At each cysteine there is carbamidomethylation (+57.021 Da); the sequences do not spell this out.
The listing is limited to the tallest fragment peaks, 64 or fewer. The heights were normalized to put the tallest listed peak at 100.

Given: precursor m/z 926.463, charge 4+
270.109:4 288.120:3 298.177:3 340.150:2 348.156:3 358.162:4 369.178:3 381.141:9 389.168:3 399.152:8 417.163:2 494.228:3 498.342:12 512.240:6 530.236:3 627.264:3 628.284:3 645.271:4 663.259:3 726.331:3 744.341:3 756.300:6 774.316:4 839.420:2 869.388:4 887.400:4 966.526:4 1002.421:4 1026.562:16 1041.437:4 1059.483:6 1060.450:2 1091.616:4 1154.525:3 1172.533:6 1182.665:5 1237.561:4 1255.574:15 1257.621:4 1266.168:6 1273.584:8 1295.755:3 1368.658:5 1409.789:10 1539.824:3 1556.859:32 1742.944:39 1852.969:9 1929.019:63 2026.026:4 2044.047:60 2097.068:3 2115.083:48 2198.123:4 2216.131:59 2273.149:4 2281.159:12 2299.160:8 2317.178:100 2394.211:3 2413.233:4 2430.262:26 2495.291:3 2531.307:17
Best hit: EGTELDELDGLTITTADWWFNLRPSNTEPLLR - secure, 99%
Mods: none | Elemental formula: C165H252N42O55 | Monoisotopic mass: 3701.8213 Da | Backbone bonds with an ion: 20 of 31 | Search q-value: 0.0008 | Protein match: Phosphomannomutase/phosphoglucomutase (algC, A0ABY3Z534) | Protein positions: 397-428 | Organism: Streptomyces rimosus
Ion assignments:
m/z 270.11: b3-18
m/z 288.12: b3
m/z 340.15: internal-ELD-18
m/z 358.16: internal-ELD
m/z 389.17: a4
m/z 399.15: b4-18
m/z 417.16: b4
m/z 498.34: y4
m/z 512.24: b5-18
m/z 627.26: b6-18
m/z 645.27: b6
m/z 756.30: b7-18
m/z 774.32: b7
m/z 869.39: b8-18
m/z 887.40: b8
m/z 1002.42: b9
m/z 1026.56: y9
m/z 1041.44: b10-18
m/z 1154.53: b11-18
m/z 1172.53: b11
m/z 1182.67: y10
m/z 1255.57: b12-18
m/z 1266.17: y21^2
m/z 1273.58: b12
m/z 1295.76: y11
m/z 1368.66: b13-18
m/z 1409.79: y12
m/z 1539.82: y13-17
m/z 1556.86: y13
m/z 1742.94: y14
m/z 1929.02: y15
m/z 2026.03: y16-18
m/z 2044.05: y16
m/z 2097.07: y17-18
m/z 2115.08: y17
m/z 2198.12: y18-18
m/z 2216.13: y18
m/z 2299.16: y19-18
m/z 2317.18: y19
m/z 2413.23: y20-17
m/z 2430.26: y20
m/z 2531.31: y21

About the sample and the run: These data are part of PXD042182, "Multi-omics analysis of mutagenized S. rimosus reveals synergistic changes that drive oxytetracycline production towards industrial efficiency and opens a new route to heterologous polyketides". Sample from Streptomyces rimosus subsp. rimosus. Sample conditions: material: cells. Digestion: trypsin. The peptides were measured on Q Exactive HF. Peaks come from MaxQuant's processed lists, in which most multiply charged fragments are given as 1+.